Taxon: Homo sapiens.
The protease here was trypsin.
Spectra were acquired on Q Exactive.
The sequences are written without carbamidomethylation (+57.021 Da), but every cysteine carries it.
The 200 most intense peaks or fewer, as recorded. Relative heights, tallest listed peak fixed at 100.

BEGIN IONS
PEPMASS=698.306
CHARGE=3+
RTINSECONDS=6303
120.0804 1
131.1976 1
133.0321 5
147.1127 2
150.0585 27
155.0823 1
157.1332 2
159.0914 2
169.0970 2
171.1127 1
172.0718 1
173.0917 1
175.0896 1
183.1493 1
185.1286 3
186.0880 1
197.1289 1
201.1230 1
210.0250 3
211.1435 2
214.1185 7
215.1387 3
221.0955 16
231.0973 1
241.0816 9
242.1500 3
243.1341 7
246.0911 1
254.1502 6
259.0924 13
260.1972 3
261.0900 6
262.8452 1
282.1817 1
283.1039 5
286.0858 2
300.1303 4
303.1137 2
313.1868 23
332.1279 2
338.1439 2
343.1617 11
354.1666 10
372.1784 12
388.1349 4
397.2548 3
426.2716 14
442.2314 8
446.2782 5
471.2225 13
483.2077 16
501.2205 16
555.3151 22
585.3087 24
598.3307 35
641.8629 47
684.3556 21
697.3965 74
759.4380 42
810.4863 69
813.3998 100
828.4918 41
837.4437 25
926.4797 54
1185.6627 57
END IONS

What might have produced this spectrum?
IAQLEEELEEEQGNMEAM
Confidence: secure

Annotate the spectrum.
150.0585 y1
157.1332 a2
185.1286 b2
221.0955 y2
300.1303 internal QGN
303.1137 internal GNM
313.1868 b3
332.1279 y3-H2O
354.1666 internal LEE-H2O
372.1784 internal LEE
388.1349 internal EEE
426.2716 b4
442.2314 internal AQLE
501.2205 internal LEEE
555.3151 b5
684.3556 b6
813.3998 b7
926.4797 b8

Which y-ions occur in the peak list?
y1 and y2.